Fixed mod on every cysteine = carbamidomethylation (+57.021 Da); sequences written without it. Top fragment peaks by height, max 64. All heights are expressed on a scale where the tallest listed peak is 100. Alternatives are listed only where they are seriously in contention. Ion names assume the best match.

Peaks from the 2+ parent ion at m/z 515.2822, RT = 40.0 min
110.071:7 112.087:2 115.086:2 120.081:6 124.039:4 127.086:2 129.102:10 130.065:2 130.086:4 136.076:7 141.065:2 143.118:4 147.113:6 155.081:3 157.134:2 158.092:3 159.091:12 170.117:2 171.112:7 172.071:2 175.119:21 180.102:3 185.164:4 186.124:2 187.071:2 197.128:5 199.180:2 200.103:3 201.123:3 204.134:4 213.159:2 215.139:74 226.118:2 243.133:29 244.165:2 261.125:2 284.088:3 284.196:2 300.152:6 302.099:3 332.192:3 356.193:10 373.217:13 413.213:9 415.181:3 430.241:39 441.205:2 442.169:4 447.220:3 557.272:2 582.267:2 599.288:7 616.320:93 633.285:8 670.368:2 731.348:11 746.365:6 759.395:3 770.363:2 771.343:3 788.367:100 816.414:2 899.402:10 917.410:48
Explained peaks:
129.10 → y1-H2O+
130.09 → y1-NH3+
143.12 → a2+
147.11 → y1+
171.11 → b2+
186.12 → y2-H2O+
204.13 → y2+
284.20 → b3+
332.19 → y4+
447.22 → y5+
633.29 → y7+
746.37 → y8+
Hits: {"VAIIGEN(+0.98)GAGK": "85%"}
Modifications: deamidation on N7 | Calculated monoisotopic mass: 1028.5502 Da | Mass error: -0.4 ppm | Intensity explained: 9% | Cleavages seen: 7 of 10 | Taxon: Cupriavidus metallidurans | Observed mass: 1028.550 Da

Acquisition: organism=Cupriavidus metallidurans CH34. Cupriavidus metallidurans CH34 and its plasmid-free derivative AE104 were challenged with a toxic metal mix or starved of metals with EDTA and compared with untreated controls. Label-free bottom-up proteomics measured the proteome changes after 3 hours (1.5 cell duplications), in soluble and membrane fractions. Sample conditions: medium: Tris-buffered mineral salt medium with sodium gluconate. Digested with trypsin. The instrument in this experiment was Orbitrap Exploris 480; ions were fragmented by HCD.